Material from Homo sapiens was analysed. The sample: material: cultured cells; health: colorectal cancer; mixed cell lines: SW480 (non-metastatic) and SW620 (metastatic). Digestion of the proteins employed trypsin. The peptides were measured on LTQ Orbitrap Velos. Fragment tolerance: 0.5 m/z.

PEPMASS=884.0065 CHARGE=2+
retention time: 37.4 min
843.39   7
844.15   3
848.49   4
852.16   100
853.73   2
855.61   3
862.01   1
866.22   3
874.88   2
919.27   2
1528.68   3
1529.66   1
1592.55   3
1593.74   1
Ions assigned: y7 848.49 | b8 919.27
Sequences that fit:
1. RKTVTAM[Oxidation]DVVYALKR	60%
Precursor neutral mass: 1765.998 Da